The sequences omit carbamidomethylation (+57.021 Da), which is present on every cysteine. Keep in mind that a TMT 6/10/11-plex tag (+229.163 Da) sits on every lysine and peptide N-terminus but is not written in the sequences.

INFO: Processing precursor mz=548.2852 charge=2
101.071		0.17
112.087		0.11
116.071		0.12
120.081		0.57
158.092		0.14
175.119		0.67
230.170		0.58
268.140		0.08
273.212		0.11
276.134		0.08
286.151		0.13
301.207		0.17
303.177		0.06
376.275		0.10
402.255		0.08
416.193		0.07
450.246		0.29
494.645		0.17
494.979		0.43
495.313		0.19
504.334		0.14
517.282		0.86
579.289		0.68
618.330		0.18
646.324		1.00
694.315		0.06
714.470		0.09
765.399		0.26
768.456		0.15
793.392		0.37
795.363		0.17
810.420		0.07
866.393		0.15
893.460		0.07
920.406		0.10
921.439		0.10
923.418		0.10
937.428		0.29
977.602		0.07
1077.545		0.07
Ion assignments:
* 175.12 = y1 +R
* 303.18 = y2 +Q
* 450.25 = y3 +F
* 579.29 = y4 +E
* 694.32 = y5 +D
* 795.36 = y6 +T
* 301.21 = b1 +A
* 402.26 = b2 +T
* 517.28 = b3 +D
* 646.32 = b4 +E
* 793.39 = b5 +F
* 158.09 = y1-17
* 286.15 = y2-17
* 273.21 = a1
* 618.33 = a4
* 765.40 = a5
* 276.13 = FQ internal
* 101.07 = immonium Q
* 112.09 = immonium R-17
* 120.08 = immonium F
* 230.17 = tag ion
Sequence: ATDEFQR (secure, 99%)
Modified residues: only the fixed ones
Elemental formula: C44[13C]4H75N12[15N]O16
Calculated mass: 1094.5559 Da
Error: -0.1 ppm
Share of listed intensity explained: 72%
Order not shown by the fragments: none

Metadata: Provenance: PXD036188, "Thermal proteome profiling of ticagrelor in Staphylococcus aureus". In terms of species, the sample is from Staphylococcus aureus. Experimental condition: tmt mix: ticagrelor doses and temperatures (2D thermal proteome profiling). Enzyme used for proteolysis: trypsin. The instrument used was Q Exactive.